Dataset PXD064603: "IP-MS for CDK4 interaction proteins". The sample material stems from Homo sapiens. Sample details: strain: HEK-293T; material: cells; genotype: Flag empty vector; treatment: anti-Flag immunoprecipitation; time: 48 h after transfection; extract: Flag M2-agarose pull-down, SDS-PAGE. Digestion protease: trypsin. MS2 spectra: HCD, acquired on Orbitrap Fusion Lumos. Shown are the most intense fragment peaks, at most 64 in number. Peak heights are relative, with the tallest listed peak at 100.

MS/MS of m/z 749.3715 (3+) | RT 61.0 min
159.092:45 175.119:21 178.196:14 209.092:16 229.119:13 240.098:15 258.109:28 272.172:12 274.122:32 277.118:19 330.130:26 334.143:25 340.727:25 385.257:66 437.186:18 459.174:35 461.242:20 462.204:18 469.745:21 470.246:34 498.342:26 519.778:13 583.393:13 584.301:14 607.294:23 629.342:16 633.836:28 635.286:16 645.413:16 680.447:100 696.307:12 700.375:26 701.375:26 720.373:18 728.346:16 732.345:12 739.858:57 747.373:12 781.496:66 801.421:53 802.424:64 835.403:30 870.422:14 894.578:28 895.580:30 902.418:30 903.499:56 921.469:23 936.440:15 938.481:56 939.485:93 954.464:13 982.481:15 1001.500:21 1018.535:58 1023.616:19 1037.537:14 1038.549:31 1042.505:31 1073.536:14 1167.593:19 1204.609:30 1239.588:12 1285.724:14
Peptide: QPPPC(pam)YLTAWDGSNFLPLR - 0.35
Identified fragments: 175.119 y1, 385.257 y3, 498.342 y4, 645.413 y5, 903.499 y8, 1018.535 y9, 1204.609 y10, 870.422 b7, 1042.505 b9, 1001.500 y9-NH3, 209.092 b2-NH3, 159.092 imm. W